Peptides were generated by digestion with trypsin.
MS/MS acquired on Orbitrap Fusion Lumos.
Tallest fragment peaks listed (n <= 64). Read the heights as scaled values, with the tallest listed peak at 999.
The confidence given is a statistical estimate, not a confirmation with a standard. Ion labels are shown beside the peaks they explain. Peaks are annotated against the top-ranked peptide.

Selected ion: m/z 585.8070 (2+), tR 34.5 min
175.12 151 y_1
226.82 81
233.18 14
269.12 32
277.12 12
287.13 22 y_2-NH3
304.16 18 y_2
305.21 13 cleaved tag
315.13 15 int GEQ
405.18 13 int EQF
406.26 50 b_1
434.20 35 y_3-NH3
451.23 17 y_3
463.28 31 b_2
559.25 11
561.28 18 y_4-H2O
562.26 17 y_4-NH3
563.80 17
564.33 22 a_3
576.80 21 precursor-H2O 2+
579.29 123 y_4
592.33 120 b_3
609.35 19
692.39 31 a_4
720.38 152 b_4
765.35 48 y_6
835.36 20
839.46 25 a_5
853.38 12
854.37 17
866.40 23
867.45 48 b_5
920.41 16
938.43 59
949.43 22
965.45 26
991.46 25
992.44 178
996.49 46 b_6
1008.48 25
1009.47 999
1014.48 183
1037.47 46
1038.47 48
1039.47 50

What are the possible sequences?
1) (+304.21)-TGEQFER (high, 99%)

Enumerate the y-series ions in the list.
y1, y2, y3, y4 and y6.

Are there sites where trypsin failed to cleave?
None present.

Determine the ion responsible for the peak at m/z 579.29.
m/z 579.29, ion y_4, the last 4 residues (QFER), charge 1+.